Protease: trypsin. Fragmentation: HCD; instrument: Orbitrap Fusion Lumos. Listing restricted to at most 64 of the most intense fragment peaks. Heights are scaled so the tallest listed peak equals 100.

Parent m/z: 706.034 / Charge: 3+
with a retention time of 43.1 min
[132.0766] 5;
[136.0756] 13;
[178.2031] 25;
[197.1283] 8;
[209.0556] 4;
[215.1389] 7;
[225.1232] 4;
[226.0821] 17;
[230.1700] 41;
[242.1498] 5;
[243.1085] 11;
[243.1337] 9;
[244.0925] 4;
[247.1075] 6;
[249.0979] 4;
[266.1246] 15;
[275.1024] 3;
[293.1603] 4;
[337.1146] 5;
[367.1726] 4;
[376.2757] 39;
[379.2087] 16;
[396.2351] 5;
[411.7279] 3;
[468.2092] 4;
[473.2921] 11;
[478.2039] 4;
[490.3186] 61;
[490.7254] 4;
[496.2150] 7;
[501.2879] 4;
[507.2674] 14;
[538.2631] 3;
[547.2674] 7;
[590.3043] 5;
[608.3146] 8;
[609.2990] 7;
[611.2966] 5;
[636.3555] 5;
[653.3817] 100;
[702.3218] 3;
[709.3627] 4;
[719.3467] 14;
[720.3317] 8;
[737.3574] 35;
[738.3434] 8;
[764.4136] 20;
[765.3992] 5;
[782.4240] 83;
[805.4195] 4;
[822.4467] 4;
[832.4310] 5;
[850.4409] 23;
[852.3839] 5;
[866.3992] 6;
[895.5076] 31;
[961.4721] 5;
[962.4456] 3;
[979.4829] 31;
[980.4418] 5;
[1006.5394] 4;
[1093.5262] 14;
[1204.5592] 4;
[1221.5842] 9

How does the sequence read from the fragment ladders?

Precursor at m/z 706.034 and 3+, hence neutral mass 2115.080 Da.

y series read C-terminus first; origin at water plus a proton (19.018):
y1 376.2757: +357.2579 = K(+229.16)
y2 490.3186: +114.0429 = N
y3 653.3817: +163.0631 = Y
y4 782.4240: +129.0423 = E
y5 895.5076: +113.0836 = L/I
From the last y ion up to MH+: 1220.58 = a gap of unknown composition

b ladder as read from the N-terminus, with a proton (1.007) as the base:
b2 242.1498: +241.1425 = a gap (could be L/I + Q, in either order)
b3 379.2087: +137.0589 = H
b4 507.2674: +128.0587 = Q
b5 608.3146: +101.0472 = T
b6 737.3574: +129.0428 = E
b7 850.4409: +113.0835 = L/I
b8 979.4829: +129.0420 = E
b9 1093.5262: +114.0433 = N
b10 1221.5842: +128.0580 = Q

Sequence with mass gaps: [gap 241.1425]HQTELENQLEYNK[+229.1629]. L = Leu or Ile.

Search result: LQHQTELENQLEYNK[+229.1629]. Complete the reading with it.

- LQ: calculated 241.143, observed 241.1425
The whole peptide comes to 2115.080 Da, against 2115.080 measured.

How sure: very high, 99%
Assignments:
mz,ion
136.0756,imm Y
215.1389,int(EL-CO)
225.1232,b2-NH3
226.0821,int(EN-H2O)
230.1700,tag ion
242.1498,b2
243.1085,int(NQ)
243.1337,int(EL)
244.0925,int(EN)
266.1246,int(QH)
367.1726,int(HQT)
376.2757,y1
379.2087,b3
473.2921,y2-NH3
490.3186,y2
496.2150,int(HQTE)
507.2674,b4
538.2631,b9-H2O^2+
547.2674,b9^2+
590.3043,b5-H2O
608.3146,b5
611.2966,b10^2+
636.3555,y3-NH3
653.3817,y3
709.3627,a6
719.3467,b6-H2O
720.3317,b6-NH3
737.3574,b6
764.4136,y4-H2O
765.3992,y4-NH3
782.4240,y4
805.4195,y11^2+
822.4467,a7
832.4310,b7-H2O
850.4409,b7
895.5076,y5
961.4721,b8-H2O
979.4829,b8
1006.5394,y6-NH3
1093.5262,b9
1204.5592,b10-NH3
1221.5842,b10